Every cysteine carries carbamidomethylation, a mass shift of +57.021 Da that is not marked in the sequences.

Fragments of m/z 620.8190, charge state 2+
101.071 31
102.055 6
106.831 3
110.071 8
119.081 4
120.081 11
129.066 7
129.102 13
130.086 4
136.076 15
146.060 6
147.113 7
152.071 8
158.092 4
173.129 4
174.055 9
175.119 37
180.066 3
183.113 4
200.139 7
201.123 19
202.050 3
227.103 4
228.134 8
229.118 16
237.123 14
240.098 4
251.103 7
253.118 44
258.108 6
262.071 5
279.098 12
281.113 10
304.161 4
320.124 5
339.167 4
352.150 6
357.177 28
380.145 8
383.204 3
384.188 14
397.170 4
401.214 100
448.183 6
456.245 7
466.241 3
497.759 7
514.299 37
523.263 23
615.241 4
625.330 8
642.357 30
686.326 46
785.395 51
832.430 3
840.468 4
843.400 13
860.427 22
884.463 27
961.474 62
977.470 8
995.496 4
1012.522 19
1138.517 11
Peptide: VEQVVYGGFSR
Reliability: near certain, 99%
Not ruled out: n/a
PTMs: none
Molecular formula: C56H85N15O17
Matched intensity: 49%
Bonds covered: 7 of 10
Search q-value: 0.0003
Protein match: Glucosaminyl (N-acetyl) transferase 2 (I blood group) (Gcnt2, Q7TPQ8)
Labelled peaks:
immonium Q: 101.071
immonium E: 102.055
immonium F: 120.081
immonium Y: 136.076
y1-17: 158.092
y1: 175.119
QV-28 internal: 200.139
a2: 201.123
QV internal: 228.134
b2: 229.118
EQ-18 internal: 240.098
EQ internal: 258.108
b3-18: 339.167
b3: 357.177
b4: 456.245
y4: 466.241
y9-18(2+): 497.759
y5: 523.263
y6: 686.326
y7: 785.395
y8: 884.463
b9-18: 961.474
y9-17: 995.496
y9: 1012.522

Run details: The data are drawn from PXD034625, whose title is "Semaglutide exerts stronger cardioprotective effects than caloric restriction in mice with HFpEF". The sample comes from Mus musculus. Recorded for this sample: material: blood plasma. The digestion used trypsin. Spectra were acquired by HCD fragmentation.